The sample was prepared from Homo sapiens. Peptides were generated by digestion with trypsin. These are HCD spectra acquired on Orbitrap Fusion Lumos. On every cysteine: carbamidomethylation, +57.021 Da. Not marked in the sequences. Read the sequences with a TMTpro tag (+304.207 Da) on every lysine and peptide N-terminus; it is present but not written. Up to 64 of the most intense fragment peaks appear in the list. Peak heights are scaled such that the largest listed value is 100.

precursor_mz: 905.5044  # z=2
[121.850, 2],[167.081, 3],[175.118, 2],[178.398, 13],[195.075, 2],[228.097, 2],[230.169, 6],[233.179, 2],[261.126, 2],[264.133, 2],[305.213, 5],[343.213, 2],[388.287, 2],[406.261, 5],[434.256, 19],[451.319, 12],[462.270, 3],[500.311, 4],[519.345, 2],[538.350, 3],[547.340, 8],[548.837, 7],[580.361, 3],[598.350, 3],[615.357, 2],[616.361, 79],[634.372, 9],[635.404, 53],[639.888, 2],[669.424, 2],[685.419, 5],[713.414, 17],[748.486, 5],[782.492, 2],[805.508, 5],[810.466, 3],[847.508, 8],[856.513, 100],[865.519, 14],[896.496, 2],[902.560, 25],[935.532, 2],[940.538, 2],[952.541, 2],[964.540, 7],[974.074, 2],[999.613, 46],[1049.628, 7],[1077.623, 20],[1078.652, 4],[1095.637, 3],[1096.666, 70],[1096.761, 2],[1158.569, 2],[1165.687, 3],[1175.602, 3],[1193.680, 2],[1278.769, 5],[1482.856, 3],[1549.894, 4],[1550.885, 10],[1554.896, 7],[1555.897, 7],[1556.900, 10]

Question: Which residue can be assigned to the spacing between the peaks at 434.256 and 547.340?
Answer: The spacing comes out at 113.084. That corresponds to leucine or isoleucine (L/I), residue mass 113.084.

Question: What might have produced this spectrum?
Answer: ELS(+79.97)PPPGLPSK, 0.99

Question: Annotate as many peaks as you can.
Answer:
305.213	tag ion
406.261	a(1)
434.256	b(1)
451.319	y(1)
462.270	int PPPGL
500.311	y(7)++
519.345	a(2)
538.350	y(2)
547.340	b(2)
548.837	y(8)++
616.361	b(3)-H3PO4
635.404	y(3)
639.888	y(10)-H3PO4++
713.414	b(4)-H3PO4
748.486	y(4)
805.508	y(5)
810.466	b(5)-H3PO4
856.513	precursor-H3PO4++
896.496	precursor-H2O++
902.560	y(6)
964.540	b(7)-H3PO4
999.613	y(7)
1077.623	b(8)-H3PO4
1078.652	y(8)-H2O
1096.666	y(8)
1165.687	y(9)-H3PO4
1175.602	b(8)
1278.769	y(10)-H3PO4

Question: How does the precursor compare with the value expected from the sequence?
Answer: With a calculated m/z of 905.5040, the error comes to +0.4 ppm.

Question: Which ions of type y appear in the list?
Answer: y1, y2, y3, y4, y5, y6, y7 and y8.